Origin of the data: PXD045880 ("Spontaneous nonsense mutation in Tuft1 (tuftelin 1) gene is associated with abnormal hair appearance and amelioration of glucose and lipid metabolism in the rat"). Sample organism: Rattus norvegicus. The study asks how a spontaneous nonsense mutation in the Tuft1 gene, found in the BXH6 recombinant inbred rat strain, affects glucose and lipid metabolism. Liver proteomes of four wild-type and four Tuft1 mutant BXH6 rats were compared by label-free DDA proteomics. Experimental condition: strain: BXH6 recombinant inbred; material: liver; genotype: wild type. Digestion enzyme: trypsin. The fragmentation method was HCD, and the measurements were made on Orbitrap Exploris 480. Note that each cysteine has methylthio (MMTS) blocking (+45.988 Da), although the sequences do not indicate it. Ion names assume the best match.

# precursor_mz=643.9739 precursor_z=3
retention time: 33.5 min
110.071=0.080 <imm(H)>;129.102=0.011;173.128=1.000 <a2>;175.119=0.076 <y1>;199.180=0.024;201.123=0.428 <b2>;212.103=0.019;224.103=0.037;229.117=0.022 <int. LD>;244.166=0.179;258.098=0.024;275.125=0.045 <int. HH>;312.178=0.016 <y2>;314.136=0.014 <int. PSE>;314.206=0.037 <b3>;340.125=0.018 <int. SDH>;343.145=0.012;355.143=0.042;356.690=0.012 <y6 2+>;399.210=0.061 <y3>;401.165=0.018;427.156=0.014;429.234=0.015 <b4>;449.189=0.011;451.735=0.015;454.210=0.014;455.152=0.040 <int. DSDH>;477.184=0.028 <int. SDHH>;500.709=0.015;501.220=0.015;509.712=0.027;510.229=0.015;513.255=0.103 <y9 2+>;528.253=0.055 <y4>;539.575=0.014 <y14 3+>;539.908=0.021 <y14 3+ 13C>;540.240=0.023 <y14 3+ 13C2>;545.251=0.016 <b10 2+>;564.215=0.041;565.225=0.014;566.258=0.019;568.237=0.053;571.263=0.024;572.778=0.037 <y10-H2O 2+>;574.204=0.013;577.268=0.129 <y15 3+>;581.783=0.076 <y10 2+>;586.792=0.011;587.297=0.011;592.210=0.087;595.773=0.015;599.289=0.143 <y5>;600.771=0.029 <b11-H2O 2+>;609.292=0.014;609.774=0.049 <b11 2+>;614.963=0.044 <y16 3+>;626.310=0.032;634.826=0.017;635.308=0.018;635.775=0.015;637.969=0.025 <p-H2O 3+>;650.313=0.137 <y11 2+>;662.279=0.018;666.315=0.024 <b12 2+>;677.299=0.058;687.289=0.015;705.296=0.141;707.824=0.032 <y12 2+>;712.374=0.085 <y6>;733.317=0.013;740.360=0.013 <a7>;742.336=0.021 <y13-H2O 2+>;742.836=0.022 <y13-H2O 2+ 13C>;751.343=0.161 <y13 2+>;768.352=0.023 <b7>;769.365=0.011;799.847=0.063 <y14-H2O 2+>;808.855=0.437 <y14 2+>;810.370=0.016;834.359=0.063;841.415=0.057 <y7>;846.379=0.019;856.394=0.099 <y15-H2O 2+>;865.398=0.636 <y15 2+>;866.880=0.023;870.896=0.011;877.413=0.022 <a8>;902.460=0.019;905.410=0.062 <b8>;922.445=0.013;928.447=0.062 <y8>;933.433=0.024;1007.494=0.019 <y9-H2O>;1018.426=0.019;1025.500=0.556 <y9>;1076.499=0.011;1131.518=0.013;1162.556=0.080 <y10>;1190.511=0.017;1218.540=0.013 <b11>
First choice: SLLDSDHHPSEIAESHR 0.99
Share of listed intensity explained: 79%
Protein: Histidine ammonia-lyase (Hal, P21213)
Position in protein: 370-386
Precursor neutral mass: 1928.900 Da
Residues whose order the peaks leave open: none